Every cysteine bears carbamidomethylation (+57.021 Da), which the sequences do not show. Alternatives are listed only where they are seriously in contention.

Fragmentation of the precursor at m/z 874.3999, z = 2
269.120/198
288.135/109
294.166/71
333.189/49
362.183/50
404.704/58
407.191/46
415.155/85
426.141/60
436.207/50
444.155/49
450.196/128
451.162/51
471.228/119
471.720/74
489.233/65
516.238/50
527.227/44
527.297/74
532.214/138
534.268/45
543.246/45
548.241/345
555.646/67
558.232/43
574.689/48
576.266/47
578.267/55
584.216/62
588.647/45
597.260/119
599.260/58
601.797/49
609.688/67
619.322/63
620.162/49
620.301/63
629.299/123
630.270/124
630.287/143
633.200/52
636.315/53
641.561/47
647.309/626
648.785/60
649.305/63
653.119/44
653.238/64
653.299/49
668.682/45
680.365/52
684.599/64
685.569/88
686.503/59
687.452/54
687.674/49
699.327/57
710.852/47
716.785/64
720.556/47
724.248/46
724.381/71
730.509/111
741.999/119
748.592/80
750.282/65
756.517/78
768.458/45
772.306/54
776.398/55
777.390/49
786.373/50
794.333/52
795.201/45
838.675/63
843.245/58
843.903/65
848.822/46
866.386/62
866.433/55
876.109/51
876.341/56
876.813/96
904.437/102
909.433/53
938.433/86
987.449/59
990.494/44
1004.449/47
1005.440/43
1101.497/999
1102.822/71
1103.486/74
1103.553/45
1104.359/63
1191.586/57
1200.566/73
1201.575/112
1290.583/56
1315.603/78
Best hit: ASQFNVPMLYFMGDK
Chance of being right: 90%
Formula: C80H118N18O22S2 | Matched intensity: 34% | Neutral mass: 1746.785 Da | Cleavage: one end was not made by the enzyme | Order not fixed by the main ion series: A1-N5, M8-Y10, M12-K15
Fragment matches: 450.196 is y(4), 597.260 is y(5), 1004.449 is y(8), 1101.497 is y(9), 1200.566 is y(10), 548.241 is b(5), 647.309 is b(6), 786.373 is y(13)-H2O²⁺, 269.120 is b(3)-H2O, 629.299 is b(6)-H2O, 630.287 is b(6)-NH3, 451.162 is int FMGD

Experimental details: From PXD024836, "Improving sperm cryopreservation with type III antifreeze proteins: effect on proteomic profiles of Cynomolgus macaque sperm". Conditions of this sample: organism: Macaca fascicularis; material: sperm. Digest: trypsin. Measured on timsTOF Pro.